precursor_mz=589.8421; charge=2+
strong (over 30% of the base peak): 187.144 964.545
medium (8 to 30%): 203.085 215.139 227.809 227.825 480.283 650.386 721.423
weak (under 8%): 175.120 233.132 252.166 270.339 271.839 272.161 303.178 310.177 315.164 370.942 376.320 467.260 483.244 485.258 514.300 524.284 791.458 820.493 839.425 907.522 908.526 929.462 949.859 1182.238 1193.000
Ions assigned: y_2 +YK (310.177), y_4 +GL (480.283), y_6 +GL (650.386), y_7 +A (721.423), y_8 +V (820.493), y_9 +S (907.522), y_10 +G (964.545), b_2 +TI (215.139), b_3 +G (272.161), a_2 (187.144), int GSVA (315.164), y_9 13C (908.526)
Top hit: TIGSVAGLGLYK (99%)
Chemical formula: C54H91N13O16 | Backbone bonds with an ion: 7 of 11 | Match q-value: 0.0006

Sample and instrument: Conditions of this sample: material: bacterial colonies isolated from retail chicken meat; medium: selective agar, microaerobic, 37 °C; extract: whole-cell lysate, in-gel trypsin digest. Proteins were proteolysed with trypsin. Measured on Orbitrap Exploris 240.